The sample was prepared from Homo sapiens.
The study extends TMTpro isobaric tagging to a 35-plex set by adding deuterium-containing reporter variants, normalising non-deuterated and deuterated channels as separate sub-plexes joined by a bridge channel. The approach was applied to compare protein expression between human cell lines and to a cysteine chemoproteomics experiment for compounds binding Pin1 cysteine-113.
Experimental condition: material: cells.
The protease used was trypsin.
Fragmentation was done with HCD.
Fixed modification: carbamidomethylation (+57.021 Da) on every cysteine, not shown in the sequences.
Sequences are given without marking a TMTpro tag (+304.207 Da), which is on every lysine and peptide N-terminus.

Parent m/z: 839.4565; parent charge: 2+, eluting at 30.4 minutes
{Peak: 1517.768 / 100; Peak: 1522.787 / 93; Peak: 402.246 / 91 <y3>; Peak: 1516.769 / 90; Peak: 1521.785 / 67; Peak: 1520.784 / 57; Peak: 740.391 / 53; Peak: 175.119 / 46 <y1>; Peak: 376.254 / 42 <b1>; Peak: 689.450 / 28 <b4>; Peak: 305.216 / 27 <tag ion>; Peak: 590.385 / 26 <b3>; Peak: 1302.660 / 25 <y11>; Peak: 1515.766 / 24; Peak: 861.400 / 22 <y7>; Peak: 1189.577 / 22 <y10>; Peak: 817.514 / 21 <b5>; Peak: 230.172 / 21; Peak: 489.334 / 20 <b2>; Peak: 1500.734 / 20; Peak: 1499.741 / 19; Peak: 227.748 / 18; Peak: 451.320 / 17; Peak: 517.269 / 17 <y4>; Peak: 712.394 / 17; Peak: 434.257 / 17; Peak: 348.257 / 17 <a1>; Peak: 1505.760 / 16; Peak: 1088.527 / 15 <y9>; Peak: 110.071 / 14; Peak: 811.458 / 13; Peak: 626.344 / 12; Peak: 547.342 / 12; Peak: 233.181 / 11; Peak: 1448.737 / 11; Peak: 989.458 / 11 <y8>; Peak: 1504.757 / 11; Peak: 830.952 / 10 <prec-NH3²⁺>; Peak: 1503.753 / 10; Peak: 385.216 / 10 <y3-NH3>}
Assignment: ALTVQSQEDNLR
Confidence: 0.99
Mods: only the fixed ones
Formula: C64[13C]7H121N19[15N]2O25
Monoisotopic mass: 1676.9018 Da
Backbone bonds with an ion: 8 of 11
Protein: Leukotriene A-4 hydrolase (LTA4H, P09960)
Position in protein: 40-51
Taxon: Homo sapiens
Measured neutral mass: 1676.898 Da
Cleavage: one end was not made by the enzyme
Order not shown by the fragments: S6-E8, N10-L11